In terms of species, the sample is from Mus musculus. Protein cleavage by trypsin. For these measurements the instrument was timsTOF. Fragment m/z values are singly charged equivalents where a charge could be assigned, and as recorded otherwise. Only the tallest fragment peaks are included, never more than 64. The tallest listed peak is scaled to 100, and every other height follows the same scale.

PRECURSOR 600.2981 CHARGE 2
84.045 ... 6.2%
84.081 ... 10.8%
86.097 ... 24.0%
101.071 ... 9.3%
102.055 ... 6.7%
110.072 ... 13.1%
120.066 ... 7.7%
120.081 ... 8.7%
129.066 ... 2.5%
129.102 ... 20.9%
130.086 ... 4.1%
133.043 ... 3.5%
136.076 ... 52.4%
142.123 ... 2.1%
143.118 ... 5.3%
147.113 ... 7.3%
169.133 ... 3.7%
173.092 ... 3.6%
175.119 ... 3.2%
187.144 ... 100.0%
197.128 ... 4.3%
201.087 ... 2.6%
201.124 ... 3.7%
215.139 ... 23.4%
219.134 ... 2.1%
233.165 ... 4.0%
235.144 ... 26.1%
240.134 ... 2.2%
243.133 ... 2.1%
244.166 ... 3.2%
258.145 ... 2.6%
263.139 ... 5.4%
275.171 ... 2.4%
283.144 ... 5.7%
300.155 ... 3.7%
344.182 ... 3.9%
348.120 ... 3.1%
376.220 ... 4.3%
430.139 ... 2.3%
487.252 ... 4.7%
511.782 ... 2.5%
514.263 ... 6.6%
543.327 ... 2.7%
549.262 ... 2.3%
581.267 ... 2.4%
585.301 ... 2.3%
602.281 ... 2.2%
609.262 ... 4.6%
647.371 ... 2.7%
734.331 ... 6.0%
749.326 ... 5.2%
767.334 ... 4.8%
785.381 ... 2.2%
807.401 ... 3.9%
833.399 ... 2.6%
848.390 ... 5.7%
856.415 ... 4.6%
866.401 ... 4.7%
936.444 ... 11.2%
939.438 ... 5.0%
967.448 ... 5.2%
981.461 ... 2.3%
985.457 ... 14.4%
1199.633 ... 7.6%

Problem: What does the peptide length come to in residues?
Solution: A total of 12 residues.

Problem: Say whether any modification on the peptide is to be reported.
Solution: No modifications to list.

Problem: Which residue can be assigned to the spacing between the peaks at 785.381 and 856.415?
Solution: Taking the difference yields 71.034, in agreement with alanine (A), residue mass 71.037.

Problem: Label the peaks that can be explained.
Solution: y1 at 120.066, y2 at 219.134, y5 at 514.263, y6 at 585.301, y8 at 785.381, y9 at 856.415, y10 at 985.457, b2 at 215.139, b3 at 344.182, b10 at 981.461, y1-H2O at 102.055, y2-H2O at 201.124, y10-H2O at 967.448, b2-H2O at 197.128, a2 at 187.144, int. EA-CO at 173.092, int. EA at 201.087, int. GTV-H2O at 240.134, int. IE at 243.133, int. GTV at 258.145, imm(E-H2O) at 84.045, imm(L/I) at 86.097, imm(H) at 110.072

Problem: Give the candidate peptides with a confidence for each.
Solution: TIEAEAAHGTVT - 0.99